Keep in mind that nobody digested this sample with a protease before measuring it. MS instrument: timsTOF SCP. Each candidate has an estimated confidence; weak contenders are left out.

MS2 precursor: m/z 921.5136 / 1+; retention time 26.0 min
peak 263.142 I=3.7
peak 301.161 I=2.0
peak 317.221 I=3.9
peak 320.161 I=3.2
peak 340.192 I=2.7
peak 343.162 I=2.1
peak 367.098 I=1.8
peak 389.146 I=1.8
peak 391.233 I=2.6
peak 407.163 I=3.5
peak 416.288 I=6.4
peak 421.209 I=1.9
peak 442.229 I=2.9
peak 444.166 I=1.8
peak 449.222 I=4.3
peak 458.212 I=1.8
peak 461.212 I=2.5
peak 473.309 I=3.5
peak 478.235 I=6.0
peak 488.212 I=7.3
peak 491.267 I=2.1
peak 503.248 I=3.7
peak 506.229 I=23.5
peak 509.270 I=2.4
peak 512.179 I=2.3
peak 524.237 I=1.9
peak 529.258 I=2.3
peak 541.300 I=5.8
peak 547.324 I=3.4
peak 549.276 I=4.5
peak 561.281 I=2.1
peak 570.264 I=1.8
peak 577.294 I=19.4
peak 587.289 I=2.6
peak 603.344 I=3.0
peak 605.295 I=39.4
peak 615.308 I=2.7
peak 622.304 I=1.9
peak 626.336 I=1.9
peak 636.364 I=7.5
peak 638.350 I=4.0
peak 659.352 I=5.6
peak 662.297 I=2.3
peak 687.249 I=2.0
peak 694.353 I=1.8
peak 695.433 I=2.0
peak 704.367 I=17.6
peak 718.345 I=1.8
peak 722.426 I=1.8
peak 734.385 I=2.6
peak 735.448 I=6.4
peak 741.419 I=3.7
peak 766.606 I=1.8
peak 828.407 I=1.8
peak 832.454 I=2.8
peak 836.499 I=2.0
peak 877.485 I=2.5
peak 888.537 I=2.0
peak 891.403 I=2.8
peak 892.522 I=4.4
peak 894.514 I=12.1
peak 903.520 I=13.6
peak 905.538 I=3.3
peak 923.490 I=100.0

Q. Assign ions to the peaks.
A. 317.221 = y(3) +VKA; 416.288 = y(4) +V; 473.309 = y(5) +G; 636.364 = y(6) +Y; 735.448 = y(7) +V; 506.229 = b(5); 605.295 = b(6) +V; 704.367 = b(7) +V; 832.454 = b(8) +K; 488.212 = b(5)-18; 587.289 = b(6)-18; 478.235 = a(5); 577.294 = a(6); 903.520 = precursor-18; 320.161 = int(VYG)

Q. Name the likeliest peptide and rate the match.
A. GEVYGVVKA
Posterior probability: 99%